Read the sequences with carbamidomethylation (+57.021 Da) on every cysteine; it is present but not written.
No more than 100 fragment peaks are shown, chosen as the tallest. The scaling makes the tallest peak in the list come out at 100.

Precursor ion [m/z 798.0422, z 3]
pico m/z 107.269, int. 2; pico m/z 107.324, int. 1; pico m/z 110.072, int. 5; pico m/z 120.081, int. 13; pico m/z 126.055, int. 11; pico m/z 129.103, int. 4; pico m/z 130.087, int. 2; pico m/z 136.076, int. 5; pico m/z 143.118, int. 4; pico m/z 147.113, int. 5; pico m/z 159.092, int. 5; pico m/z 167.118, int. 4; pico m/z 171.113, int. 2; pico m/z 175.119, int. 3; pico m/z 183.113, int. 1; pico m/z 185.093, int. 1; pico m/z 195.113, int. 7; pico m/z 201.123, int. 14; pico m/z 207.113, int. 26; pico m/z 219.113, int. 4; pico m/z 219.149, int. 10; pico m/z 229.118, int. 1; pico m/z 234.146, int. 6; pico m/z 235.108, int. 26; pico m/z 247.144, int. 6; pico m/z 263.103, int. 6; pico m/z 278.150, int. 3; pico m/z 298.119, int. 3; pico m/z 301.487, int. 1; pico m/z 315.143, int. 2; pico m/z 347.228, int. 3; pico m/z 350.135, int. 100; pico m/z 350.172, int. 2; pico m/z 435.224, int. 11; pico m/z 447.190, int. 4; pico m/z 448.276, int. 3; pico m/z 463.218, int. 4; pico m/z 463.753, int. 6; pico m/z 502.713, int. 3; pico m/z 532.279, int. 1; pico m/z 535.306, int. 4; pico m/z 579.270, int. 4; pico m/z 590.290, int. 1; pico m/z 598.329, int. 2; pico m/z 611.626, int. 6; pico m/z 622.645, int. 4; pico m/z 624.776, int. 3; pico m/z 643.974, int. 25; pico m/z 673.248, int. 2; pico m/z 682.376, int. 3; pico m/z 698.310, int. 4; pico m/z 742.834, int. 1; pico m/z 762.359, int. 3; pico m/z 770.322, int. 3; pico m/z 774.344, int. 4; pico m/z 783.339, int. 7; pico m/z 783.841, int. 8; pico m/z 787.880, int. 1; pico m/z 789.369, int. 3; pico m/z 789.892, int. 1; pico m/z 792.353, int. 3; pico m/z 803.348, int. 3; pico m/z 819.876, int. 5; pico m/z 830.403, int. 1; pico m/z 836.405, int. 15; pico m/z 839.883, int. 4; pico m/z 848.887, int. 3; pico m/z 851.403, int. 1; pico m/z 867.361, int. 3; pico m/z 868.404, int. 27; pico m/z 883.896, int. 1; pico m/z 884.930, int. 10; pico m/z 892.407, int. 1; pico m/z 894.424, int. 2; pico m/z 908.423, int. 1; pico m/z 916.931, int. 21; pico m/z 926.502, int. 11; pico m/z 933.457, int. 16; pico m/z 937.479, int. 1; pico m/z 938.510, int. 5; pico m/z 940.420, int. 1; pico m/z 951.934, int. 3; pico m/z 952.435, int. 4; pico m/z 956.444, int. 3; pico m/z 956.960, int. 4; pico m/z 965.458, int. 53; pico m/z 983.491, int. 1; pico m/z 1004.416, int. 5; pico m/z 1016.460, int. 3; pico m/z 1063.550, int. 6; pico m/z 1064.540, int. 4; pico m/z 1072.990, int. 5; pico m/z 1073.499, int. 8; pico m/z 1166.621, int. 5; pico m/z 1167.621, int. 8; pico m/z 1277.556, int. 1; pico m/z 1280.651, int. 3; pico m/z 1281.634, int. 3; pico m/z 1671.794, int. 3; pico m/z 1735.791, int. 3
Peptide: SFDIPPPPM[Oxidation]Q[Deamidated]SDHPFFSTISK
ID confidence: high
Calculated monoisotopic mass: 2391.1093 Da
Precursor mass error: -1.9 ppm
Share of listed intensity explained: 64%
Bond coverage: 14 of 20
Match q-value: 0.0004
Source protein: Phosphoglycerate mutase 1 (PGAM1, Q5ZLN1)
Residues: 118-138
Residues whose order the peaks leave open: S1-F2, P8-D12, P14-F15
Fragment ions: 110.072: imm H, 120.081: imm F, 129.103: y1-H2O, 130.087: y1-NH3, 147.113: y1, 167.118: internal PP-CO, 183.113: internal IS-H2O, 195.113: internal PP, 201.123: internal IS, 207.113: a2, 229.118: internal DI, 234.146: y2, 235.108: b2, 263.103: internal FD, 347.228: y3, 350.135: b3, 435.224: a4, 448.276: y4, 463.218: b4, 463.753: y8++, 532.279: y9++, 535.306: y5, 673.248: internal PPM[Oxidation]Q[Deamidated]SD, 682.376: y6, 787.880: y14-CH4SO++, 819.876: y14++, 836.405: y15-CH4SO++, 868.404: y15++, 884.930: y16-CH4SO++, 908.423: y16-NH3++, 916.931: y16++, 926.502: y8, 933.457: y17-CH4SO++, 956.444: y17-H2O++, 965.458: y17++, 1063.550: y9, 1671.794: y15-CH4SO, 1735.791: y15

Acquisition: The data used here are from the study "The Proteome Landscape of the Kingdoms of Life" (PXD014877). Experimental condition: organism: Gallus gallus; fraction: high-pH fraction 7. The peptides result from digestion with trypsin. Run on Q Exactive, fragmented with HCD.